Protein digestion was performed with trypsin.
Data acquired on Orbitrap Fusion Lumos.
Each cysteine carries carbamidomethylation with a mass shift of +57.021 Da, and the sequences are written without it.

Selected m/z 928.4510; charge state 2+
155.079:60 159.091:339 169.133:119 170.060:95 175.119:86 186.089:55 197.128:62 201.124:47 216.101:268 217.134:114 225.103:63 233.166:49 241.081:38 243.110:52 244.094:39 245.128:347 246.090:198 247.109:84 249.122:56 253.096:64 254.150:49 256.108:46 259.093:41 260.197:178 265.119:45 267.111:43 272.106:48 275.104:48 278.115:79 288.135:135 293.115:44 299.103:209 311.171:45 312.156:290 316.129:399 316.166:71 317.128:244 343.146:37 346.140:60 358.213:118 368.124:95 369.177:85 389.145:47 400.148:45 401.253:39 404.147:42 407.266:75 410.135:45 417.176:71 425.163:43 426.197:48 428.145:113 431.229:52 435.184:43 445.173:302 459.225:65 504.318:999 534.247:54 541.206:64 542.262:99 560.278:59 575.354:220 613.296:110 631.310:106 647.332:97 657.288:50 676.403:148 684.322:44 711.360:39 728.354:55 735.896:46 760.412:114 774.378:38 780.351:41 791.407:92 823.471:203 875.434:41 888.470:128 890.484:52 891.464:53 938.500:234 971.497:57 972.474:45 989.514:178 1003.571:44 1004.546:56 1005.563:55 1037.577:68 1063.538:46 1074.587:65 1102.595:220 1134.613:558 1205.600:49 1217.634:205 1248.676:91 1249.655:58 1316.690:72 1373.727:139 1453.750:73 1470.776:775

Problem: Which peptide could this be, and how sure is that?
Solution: WEEYNPVDFTAPFIK (prob. 99%)

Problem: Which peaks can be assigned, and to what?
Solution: 260.20 -> y2; 407.27 -> y3; 504.32 -> y4; 575.35 -> y5; 676.40 -> y6; 823.47 -> y7; 938.50 -> y8; 1037.58 -> y9; 1134.61 -> y10; 316.13 -> b2; 445.17 -> b3; 288.14 -> a2; 417.18 -> a3; 311.17 -> internal NPV; 312.16 -> internal PVD; 316.17 -> internal APF; 358.21 -> internal PFI; 426.20 -> internal NPVD; 435.18 -> internal DFTA; 459.23 -> internal PVDF; 631.31 -> internal PVDFTA; 159.09 -> immonium W

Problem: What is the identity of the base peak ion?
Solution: Identity of m/z 504.318: y4 - the last 4 residues (PFIK), charge 1+.

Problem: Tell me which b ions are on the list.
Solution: b2 and b3.

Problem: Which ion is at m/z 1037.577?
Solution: Identity of m/z 1037.577: y9 - the last 9 residues (VDFTAPFIK), charge 1+.

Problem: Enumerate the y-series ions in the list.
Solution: y2, y3, y4, y5, y6, y7, y8, y9 and y10.